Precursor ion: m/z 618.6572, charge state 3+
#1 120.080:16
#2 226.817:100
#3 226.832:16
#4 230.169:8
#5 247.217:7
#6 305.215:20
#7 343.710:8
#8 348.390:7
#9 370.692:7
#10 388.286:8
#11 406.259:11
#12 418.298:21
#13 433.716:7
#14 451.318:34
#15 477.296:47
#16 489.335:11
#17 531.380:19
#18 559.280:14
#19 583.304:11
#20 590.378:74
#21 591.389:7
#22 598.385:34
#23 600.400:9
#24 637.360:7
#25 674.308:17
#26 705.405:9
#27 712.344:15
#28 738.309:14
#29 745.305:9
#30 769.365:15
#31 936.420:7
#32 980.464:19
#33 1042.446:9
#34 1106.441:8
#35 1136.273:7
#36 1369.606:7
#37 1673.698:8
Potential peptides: {"[+304.2071]-YDEGPNFEFK[+304.2071]": 0.99}
Modified residues: a TMTpro tag on the N-terminus and a TMTpro tag on K10 | Calculated mass: 1852.9493 Da | Error: +0.3 ppm | Bonds covered: 6 of 9 | Source protein: Uncharacterized protein (Bd3026, Q6MIW9) | Species: Bdellovibrio bacteriovorus | Precursor neutral mass: 1852.950 Da
Peaks accounted for:
451.318 → y1
598.385 → y2
583.304 → b2
712.344 → b3
769.365 → b4
980.464 → b6
120.080 → immonium F
305.215 → cleaved tag

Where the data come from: The sample is from Bdellovibrio bacteriovorus HD100. Recorded for this sample: strain: HD100 and K-12 MG1655; material: cell pellet; genotype: wild type; medium: Ca/HEPES buffer. The sample was digested using trypsin. MS instrument: Orbitrap Fusion Lumos.